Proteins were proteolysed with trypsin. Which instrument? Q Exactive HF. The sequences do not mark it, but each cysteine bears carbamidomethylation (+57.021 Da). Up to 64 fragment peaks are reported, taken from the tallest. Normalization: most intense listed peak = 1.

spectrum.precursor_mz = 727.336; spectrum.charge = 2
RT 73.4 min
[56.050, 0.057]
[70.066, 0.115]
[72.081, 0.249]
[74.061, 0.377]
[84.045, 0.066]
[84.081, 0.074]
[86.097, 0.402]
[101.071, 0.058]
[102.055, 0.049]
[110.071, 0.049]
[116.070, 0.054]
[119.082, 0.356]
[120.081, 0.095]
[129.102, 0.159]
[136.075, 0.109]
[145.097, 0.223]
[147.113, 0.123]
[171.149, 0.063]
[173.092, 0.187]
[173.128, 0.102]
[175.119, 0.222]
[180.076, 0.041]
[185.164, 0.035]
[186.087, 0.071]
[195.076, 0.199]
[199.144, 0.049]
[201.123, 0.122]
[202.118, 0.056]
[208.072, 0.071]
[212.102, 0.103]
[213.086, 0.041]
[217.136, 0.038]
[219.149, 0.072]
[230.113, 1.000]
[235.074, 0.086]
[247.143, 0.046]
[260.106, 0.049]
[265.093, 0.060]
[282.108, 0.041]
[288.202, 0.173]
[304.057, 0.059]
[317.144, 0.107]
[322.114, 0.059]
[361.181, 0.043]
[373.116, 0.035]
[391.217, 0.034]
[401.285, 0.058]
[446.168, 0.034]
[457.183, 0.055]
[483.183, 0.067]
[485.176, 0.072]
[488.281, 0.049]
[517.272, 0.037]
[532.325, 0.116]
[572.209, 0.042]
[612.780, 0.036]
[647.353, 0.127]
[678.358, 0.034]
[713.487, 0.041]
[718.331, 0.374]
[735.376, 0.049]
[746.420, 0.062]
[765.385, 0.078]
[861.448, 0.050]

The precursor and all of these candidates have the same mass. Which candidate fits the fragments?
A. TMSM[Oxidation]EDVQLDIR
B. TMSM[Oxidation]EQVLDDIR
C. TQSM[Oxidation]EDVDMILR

The peptide is TQSM[Oxidation]EDVDMILR (C).

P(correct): 99%
Interpreted peaks: 175.119 -> y1, 288.202 -> y2, 401.285 -> y3, 532.325 -> y4, 647.353 -> y5, 746.420 -> y6, 861.448 -> y7, 612.780 -> y10 2+, 230.113 -> b2, 317.144 -> b3, 212.102 -> b2-H2O, 213.086 -> b2-NH3, 446.168 -> b4-H2O, 74.061 -> a1, 202.118 -> a2, 718.331 -> parent-H2O 2+, 235.074 -> internal SM[Oxidation], 72.081 -> immonium V, 84.045 -> immonium E-H2O, 86.097 -> immonium L/I, 101.071 -> immonium Q, 102.055 -> immonium E